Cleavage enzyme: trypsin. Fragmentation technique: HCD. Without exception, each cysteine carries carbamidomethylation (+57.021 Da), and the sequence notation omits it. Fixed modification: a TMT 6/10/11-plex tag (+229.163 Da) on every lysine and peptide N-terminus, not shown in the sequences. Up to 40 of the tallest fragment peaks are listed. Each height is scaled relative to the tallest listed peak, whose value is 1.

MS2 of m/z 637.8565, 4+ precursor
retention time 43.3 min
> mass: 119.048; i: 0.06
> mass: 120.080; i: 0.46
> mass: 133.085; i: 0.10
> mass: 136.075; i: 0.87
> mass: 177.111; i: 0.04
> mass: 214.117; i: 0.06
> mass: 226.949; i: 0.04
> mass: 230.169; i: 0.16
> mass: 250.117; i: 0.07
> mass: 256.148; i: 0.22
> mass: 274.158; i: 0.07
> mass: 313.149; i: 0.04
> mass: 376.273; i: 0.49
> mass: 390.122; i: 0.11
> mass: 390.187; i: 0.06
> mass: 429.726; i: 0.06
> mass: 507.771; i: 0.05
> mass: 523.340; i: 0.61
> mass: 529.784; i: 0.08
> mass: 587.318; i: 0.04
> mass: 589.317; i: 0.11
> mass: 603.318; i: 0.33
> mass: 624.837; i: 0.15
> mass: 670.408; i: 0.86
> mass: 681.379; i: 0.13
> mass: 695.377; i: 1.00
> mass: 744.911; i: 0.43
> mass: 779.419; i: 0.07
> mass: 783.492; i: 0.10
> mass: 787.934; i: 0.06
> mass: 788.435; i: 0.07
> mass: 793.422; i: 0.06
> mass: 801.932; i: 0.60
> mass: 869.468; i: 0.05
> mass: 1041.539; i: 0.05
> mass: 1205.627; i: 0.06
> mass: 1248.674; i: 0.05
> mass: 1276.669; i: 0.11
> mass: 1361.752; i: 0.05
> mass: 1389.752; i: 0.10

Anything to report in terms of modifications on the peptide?
No, there is none to report.

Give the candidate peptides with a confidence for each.
ELDRDTVFALVNYIFFK (99%)

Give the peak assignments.
immonium F at 120.080 | immonium Y at 136.075 | VN internal at 214.117 | intact tag at 230.169 | y1+ at 376.273 | b5++ at 429.726 | y2+ at 523.340 | b7++ at 529.784 | b3+ at 587.318 | b8++ at 603.318 | y3+ at 670.408 | b10++ at 695.377 | b11++ at 744.911 | y4+ at 783.492 | b12-NH3++ at 793.422 | b12++ at 801.932 | b7-NH3+ at 1041.539 | b8+ at 1205.627 | a9+ at 1248.674 | b9+ at 1276.669 | a10+ at 1361.752 | b10+ at 1389.752

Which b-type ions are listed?
b3, b5, b7, b8, b9, b10, b11 and b12.